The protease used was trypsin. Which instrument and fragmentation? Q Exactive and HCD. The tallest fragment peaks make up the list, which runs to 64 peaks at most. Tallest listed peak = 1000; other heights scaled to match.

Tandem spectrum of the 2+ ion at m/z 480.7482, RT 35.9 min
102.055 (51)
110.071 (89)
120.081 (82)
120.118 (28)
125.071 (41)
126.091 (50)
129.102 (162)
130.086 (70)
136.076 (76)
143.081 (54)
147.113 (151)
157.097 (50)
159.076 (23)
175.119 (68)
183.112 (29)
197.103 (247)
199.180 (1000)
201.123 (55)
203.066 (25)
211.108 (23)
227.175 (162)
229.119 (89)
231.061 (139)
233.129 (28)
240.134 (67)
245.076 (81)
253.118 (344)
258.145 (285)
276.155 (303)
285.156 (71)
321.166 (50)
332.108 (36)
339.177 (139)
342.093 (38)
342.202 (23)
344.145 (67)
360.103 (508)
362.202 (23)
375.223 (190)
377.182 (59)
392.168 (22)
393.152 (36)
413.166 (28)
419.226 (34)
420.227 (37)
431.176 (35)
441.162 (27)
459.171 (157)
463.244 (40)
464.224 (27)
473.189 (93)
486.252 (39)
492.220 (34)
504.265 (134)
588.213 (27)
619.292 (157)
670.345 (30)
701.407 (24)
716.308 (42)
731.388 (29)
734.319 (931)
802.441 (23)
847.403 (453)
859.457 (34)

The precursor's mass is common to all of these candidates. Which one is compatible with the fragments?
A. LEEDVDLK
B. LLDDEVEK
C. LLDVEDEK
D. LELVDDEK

B fits best. Matches among the b and y ions: 3 for A, 9 for B, 7 for C and 3 for D.

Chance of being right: 99%
Ion assignments:
- 199.180: a2
- 734.319: y6
- 360.103: DDE internal
- 847.403: y7
- 276.155: y2
- 258.145: y2-H2O
- 375.223: y3
- 227.175: b2
- 129.102: y1-H2O
- 459.171: DDEV internal
- 619.292: y5
- 147.113: y1
- 231.061: DD internal
- 504.265: y4
- 473.189: LDDE internal
- 229.119: LD internal
- 245.076: DE internal
- 130.086: y1-NH3
- 344.145: LDD internal
- 201.123: LD-CO internal
- 102.055: immonium E
- 716.308: y6-H2O
- 486.252: y4-H2O
- 342.093: DDE-H2O internal
- 203.066: DD-CO internal
- 342.202: b3